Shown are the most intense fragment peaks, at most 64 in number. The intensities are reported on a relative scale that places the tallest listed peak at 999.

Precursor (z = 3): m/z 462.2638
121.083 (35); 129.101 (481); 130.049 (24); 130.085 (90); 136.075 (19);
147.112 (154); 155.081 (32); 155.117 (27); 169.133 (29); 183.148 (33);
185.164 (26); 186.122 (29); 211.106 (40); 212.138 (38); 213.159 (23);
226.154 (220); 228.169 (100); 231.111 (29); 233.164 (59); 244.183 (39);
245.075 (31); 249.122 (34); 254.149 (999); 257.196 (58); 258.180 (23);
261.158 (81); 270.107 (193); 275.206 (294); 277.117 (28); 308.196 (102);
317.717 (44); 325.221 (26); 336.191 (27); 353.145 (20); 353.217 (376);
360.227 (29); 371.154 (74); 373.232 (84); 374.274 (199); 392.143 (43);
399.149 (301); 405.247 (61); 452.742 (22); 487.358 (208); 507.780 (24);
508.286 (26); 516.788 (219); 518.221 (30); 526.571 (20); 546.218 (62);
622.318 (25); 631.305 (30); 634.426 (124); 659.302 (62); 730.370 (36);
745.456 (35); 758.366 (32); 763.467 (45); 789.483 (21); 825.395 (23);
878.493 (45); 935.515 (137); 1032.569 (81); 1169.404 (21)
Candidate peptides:
  (+26.02)-INVPGDEFLVKK 85%
Calculated monoisotopic mass: 1383.7762 Da
Mass error: -4.8 ppm
Bonds covered: 10 of 11
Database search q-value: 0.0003
Source protein: Sigma 54 modulation protein/ribosomal protein S30EA (Fjoh_1935, A5FIJ8)
Neutral mass: 1383.770 Da
Stretches of unproven order: I1-N2
Peak assignments: y1-H2O+ at 129.101, y1-NH3+ at 130.085, y1+ at 147.112, int PG at 155.081, int LV-CO at 185.164, int LV at 213.159, a2+ at 226.154, int VK at 228.169, int FL-CO at 233.164, y4++ at 244.183, int DE at 245.075, int EF-CO at 249.122, b2+ at 254.149, y2-H2O+ at 257.196, y2-NH3+ at 258.180, int FL at 261.158, int PGD at 270.107, y2+ at 275.206, int EF at 277.117, y5++ at 317.717, a3+ at 325.221, b3-NH3+ at 336.191, b3+ at 353.217, int FLV at 360.227, y6-H2O++ at 373.232, y3+ at 374.274, int DEF at 392.143, int PGDE at 399.149, y4+ at 487.358, y9-H2O++ at 507.780, y9-H2O++ iso1 at 508.286, y9++ at 516.788, int PGDEF at 546.218, b6+ at 622.318, y5+ at 634.426, int PGDEFL at 659.302, y6-H2O+ at 745.456, y6+ at 763.467, y7+ at 878.493, y8+ at 935.515, y9+ at 1032.569

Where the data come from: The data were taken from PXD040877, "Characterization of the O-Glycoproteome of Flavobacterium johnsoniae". The sample material stems from Flavobacterium johnsoniae UW101. Sample conditions: strain: UW101; material: soluble fraction; extract: SDS-PAGE gel bands, trypsin digest. The proteins had been digested by trypsin. Recorded on Orbitrap Fusion Lumos.